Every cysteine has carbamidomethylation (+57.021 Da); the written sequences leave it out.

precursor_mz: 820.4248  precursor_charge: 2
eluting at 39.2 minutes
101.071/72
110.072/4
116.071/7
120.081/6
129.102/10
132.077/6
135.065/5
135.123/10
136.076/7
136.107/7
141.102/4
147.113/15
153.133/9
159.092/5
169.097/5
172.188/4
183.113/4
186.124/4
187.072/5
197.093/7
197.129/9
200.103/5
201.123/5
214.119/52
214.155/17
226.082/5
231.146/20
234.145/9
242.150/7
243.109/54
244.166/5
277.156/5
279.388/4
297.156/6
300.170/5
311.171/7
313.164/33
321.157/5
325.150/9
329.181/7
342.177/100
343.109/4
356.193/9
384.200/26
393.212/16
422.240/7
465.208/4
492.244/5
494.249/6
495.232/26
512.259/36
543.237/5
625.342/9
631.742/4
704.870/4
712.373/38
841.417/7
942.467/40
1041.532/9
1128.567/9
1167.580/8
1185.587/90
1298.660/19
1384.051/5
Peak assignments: 101.071 (imm. Q); 135.123 (y(1)-H2O); 136.107 (y(1)-NH3); 153.133 (y(1)); 183.113 (int VT-H2O); 186.124 (a(2)); 197.093 (b(2)-NH3); 200.103 (int QA); 201.123 (int VT); 214.119 (b(2)); 214.155 (int QI-CO); 242.150 (int QI); 243.109 (int NQ); 311.171 (int SLQ-H2O); 313.164 (y(2)); 325.150 (b(3)-NH3); 329.181 (int SLQ); 342.177 (b(3)); 356.193 (int NQI); 384.200 (y(3)); 494.249 (y(4)-H2O); 495.232 (y(4)-NH3); 512.259 (y(4)); 625.342 (y(5)); 704.870 (y(13)-H2O^2); 712.373 (y(6)); 841.417 (y(7)); 942.467 (y(8)); 1041.532 (y(9)); 1128.567 (y(10)); 1167.580 (y(11)-H2O); 1185.587 (y(11)); 1298.660 (y(12))
Candidates:
1) VNQIGSVTESLQACK[+6.0201] (confidence 0.70)
2) VNQIGSVTESIQACK[+6.0201] (confidence 0.30)

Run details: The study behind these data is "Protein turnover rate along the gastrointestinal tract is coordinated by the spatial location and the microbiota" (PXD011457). The sample material stems from Mus musculus. Experimental condition: treatment: germ-free. The proteins had been digested by trypsin. Acquired with HCD fragmentation.